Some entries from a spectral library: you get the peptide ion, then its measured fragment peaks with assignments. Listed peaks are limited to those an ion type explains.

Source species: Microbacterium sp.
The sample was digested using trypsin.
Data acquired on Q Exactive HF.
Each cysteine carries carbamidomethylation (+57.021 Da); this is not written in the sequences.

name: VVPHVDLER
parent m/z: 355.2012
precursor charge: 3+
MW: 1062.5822
mz           Int.         annotation
======================================
171.149      100          a2
235.119      63           int. PH
110.072      54           Imm-H
631.344      53           y5
532.272      31           y4
417.244      28           y3
86.097       21           Imm-L/I
175.120      18           y1
207.125      17           int. PH-CO
209.140      15           int. HV-CO
768.399      9            y6
199.145      8            b2
237.135      7            int. HV
158.093      5            y1-NH3
Confidence: confident

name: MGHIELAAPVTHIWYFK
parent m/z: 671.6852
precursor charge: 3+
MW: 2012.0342
mz           Int.         annotation
======================================
326.127      100          b3
147.113      84           y1
159.092      51           Imm-W
823.412      48           b8
643.323      47           y4
169.133      46           int. PV-CO
294.182      43           y2
157.134      42           int. LA-CO
251.150      41           int. HI
243.134      35           int. IE
681.339      22           b6
223.155      22           int. HI-CO
752.370      22           b7
173.128      20           int. VT-CO
197.127      20           int. PV
201.124      20           int. VT
994.506      20           y7
215.138      20           int. IE-CO
756.409      18           y5
185.129      16           int. LA
1191.639     16           y9 13C
1190.629     15           y9
169.097      13           int. AP
439.216      13           b4
Confidence: confident